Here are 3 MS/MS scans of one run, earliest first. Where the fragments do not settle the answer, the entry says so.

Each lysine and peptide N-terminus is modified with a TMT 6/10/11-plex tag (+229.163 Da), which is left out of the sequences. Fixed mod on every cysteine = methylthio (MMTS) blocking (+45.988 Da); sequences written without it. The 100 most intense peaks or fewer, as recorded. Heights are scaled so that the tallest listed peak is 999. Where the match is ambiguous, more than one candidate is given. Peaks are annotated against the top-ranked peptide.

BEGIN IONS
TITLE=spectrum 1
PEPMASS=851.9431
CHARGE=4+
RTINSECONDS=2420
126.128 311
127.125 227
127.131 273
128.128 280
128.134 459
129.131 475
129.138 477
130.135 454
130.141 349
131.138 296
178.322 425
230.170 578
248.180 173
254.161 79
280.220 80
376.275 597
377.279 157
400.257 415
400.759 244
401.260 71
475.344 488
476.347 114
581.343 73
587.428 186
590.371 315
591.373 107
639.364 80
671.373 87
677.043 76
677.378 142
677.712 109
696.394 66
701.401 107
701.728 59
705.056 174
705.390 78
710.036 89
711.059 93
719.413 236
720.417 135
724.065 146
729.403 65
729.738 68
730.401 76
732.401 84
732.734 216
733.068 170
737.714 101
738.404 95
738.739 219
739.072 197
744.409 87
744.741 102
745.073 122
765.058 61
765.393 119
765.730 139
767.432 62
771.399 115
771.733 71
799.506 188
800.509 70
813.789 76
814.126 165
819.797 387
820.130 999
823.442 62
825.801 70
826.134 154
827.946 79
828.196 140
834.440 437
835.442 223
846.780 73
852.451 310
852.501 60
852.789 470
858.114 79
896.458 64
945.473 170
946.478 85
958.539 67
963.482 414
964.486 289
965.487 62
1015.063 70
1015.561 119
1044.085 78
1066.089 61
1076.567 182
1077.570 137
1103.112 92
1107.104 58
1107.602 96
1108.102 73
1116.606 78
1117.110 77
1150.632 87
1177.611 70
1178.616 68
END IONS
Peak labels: 376.28 is y(1); 475.34 is y(2); 590.37 is y(3); 719.41 is y(4); 834.44 is y(5); 963.48 is y(6); 1076.57 is y(7); 1177.61 is y(8); 587.43 is b(1); 799.51 is b(3); 400.26 is b(3)²⁺; 701.40 is y(4)-H2O; 945.47 is y(6)-H2O; 1015.06 is b(13)-H3PO4²⁺; 230.17 is whole tag; 126.13 is tag reporter; 127.13 is tag reporter; 127.13 is tag reporter; 128.13 is tag reporter; 128.13 is tag reporter; 129.13 is tag reporter; 129.14 is tag reporter; 130.14 is tag reporter; 130.14 is tag reporter; 131.14 is tag reporter; 377.28 is y(1)+i; 400.76 is b(3)²⁺+i; 401.26 is b(3)²⁺+2i; 476.35 is y(2)+i; 591.37 is y(3)+i; 720.42 is y(4)+i; 800.51 is b(3)+i; 835.44 is y(5)+i; 946.48 is y(6)-H2O+i; 964.49 is y(6)+i; 965.49 is y(6)+2i; 1015.56 is b(13)-H3PO4²⁺+i; 1077.57 is y(7)+i; 1178.62 is y(8)+i
Proposed sequence: KPDGVKESTES(+79.97)SNTTIEDEDVK
P(correct): 45%
Competing matches: KPDGVKESTESS(+79.97)NTTIEDEDVK 40%; KPDGVKES(+79.97)TESSNTTIEDEDVK 5%
Positional isomers that this scan does not fully resolve.
Species: Mus musculus

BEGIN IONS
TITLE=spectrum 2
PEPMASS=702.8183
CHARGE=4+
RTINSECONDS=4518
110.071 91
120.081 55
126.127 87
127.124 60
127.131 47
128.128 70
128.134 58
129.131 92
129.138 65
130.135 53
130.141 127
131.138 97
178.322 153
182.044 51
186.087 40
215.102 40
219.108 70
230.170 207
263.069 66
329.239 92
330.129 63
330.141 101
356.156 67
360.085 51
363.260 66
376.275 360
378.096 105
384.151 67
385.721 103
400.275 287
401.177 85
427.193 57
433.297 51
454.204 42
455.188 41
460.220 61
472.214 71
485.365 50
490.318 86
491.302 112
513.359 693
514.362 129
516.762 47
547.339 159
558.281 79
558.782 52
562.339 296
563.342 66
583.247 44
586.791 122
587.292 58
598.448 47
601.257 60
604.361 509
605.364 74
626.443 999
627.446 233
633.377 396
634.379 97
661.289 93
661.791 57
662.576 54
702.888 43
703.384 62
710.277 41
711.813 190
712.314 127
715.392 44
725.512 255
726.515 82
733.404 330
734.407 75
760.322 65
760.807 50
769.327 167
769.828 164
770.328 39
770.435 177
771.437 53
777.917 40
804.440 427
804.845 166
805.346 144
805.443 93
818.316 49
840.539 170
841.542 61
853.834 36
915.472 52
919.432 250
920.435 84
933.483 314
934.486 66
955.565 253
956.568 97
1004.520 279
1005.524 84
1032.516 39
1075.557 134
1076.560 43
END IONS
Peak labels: 376.28 is y(1); 491.30 is y(2); 562.34 is y(3); 633.38 is y(4); 770.44 is y(5); 385.72 is y(5)²⁺; 919.43 is y(6); 460.22 is y(6)²⁺; 1032.52 is y(7); 516.76 is y(7)²⁺; 710.28 is y(10)²⁺; 760.81 is y(11)²⁺; 818.32 is y(12)²⁺; 853.83 is y(13)²⁺; 329.24 is b(1); 400.28 is b(2); 513.36 is b(3); 626.44 is b(4); 725.51 is b(5); 840.54 is b(6); 955.57 is b(7); 558.28 is y(8)-H3PO4²⁺; 586.79 is y(9)-H3PO4²⁺; 661.29 is y(10)-H3PO4²⁺; 711.81 is y(11)-H3PO4²⁺; 769.33 is y(12)-H3PO4²⁺; 804.85 is y(13)-H3PO4²⁺; 485.37 is a(3); 598.45 is a(4); 215.10 is internal VD; 263.07 is internal DM(+15.99); 330.13 is internal VDD; 378.10 is internal DDM(+15.99); 110.07 is H immonium; 230.17 is whole tag; 126.13 is tag reporter; 127.12 is tag reporter; 127.13 is tag reporter; 128.13 is tag reporter; 128.13 is tag reporter; 129.13 is tag reporter; 129.14 is tag reporter; 130.14 is tag reporter; 130.14 is tag reporter; 131.14 is tag reporter; 514.36 is b(3)+i; 558.78 is y(8)-H3PO4²⁺+i; 563.34 is y(3)+i; 587.29 is y(9)-H3PO4²⁺+i; 627.45 is b(4)+i; 634.38 is y(4)+i; 661.79 is y(10)-H3PO4²⁺+i; 712.31 is y(11)-H3PO4²⁺+i; 726.52 is b(5)+i; 769.83 is y(12)-H3PO4²⁺+i; 770.33 is y(12)-H3PO4²⁺+2i; 771.44 is y(5)+i; 805.35 is y(13)-H3PO4²⁺+i; 841.54 is b(6)+i; 920.44 is y(6)+i; 956.57 is b(7)+i
Proposed sequence: VAILVDDM(+15.99)ADTCGT(+79.97)ICHAADK
P(correct): 99%
Mass error: -1.4 ppm

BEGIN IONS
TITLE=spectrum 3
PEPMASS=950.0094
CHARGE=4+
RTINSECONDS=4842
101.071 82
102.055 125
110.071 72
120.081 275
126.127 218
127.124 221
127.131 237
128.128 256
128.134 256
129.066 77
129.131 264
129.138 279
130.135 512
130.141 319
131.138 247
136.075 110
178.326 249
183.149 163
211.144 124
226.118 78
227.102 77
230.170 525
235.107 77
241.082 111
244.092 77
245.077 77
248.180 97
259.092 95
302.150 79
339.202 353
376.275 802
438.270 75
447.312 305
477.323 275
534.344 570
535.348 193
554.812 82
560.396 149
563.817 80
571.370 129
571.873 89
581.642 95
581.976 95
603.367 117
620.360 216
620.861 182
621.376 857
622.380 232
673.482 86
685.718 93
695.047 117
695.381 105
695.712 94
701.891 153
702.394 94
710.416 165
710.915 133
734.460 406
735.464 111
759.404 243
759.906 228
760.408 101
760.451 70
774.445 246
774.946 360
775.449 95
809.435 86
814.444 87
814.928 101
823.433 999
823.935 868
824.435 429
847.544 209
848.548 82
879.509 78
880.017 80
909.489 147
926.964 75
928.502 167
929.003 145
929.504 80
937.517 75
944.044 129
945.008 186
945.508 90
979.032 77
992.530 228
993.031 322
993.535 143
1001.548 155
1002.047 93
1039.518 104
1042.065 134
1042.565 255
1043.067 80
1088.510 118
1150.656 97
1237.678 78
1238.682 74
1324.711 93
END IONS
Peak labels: 376.28 is y(1); 477.32 is y(2); 534.34 is y(3); 621.38 is y(4); 734.46 is y(5); 847.54 is y(6); 1150.66 is y(9); 1237.68 is y(10); 1324.71 is y(11); 563.82 is b(6)²⁺; 620.36 is b(7)²⁺; 701.89 is b(8)²⁺; 759.40 is b(9)²⁺; 823.43 is b(10)²⁺; 928.50 is b(12)²⁺; 992.53 is b(13)²⁺; 1042.07 is b(14)²⁺; 603.37 is y(4)-H2O; 554.81 is b(6)-H2O²⁺; 571.37 is b(7)-H3PO4²⁺; 710.42 is b(9)-H3PO4²⁺; 774.45 is b(10)-H3PO4²⁺; 879.51 is b(12)-H3PO4²⁺; 183.15 is internal PL-CO; 211.14 is internal PL; 226.12 is internal QP; 244.09 is internal DQ; 339.20 is internal QPL; 438.27 is internal PLQV; 101.07 is Q immonium; 102.06 is E immonium; 120.08 is F immonium; 136.08 is Y immonium; 230.17 is whole tag; 126.13 is tag reporter; 127.12 is tag reporter; 127.13 is tag reporter; 128.13 is tag reporter; 128.13 is tag reporter; 129.13 is tag reporter; 129.14 is tag reporter; 130.14 is tag reporter; 130.14 is tag reporter; 131.14 is tag reporter; 535.35 is y(3)+i; 571.87 is b(7)-H3PO4²⁺+i; 620.86 is b(7)²⁺+i; 622.38 is y(4)+i; 702.39 is b(8)²⁺+i; 710.92 is b(9)-H3PO4²⁺+i; 735.46 is y(5)+i; 759.91 is b(9)²⁺+i; 760.41 is b(9)²⁺+2i; 774.95 is b(10)-H3PO4²⁺+i; 775.45 is b(10)-H3PO4²⁺+2i; 823.94 is b(10)²⁺+i; 824.44 is b(10)²⁺+2i; 848.55 is y(6)+i; 880.02 is b(12)-H3PO4²⁺+i; 929.00 is b(12)²⁺+i; 929.50 is b(12)²⁺+2i; 993.03 is b(13)²⁺+i; 993.54 is b(13)²⁺+2i; 1042.57 is b(14)²⁺+i; 1043.07 is b(14)²⁺+2i; 1238.68 is y(10)+i
Proposed sequence: SKS(+79.97)ATLLYDQPLQVFTAASSSSELLSGTK
P(correct): 50%
Competing matches: S(+79.97)KSATLLYDQPLQVFTAASSSSELLSGTK 45%; SKSAT(+79.97)LLYDQPLQVFTAASSSSELLSGTK 5%
Positional isomers that this scan does not fully resolve.
Species: Mus musculus

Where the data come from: Sample species: Mus musculus. Experimental condition: strain: C57BL/6J; material: quadriceps muscle; extract: TiO2 phosphopeptide enrichment (acetyl-lysine flow-through); sex: female; mixed groups: young, aged, aged + Corylin, pooled reference. Proteins were subjected to digestion with trypsin. Mass spectrometer: Orbitrap Fusion Lumos.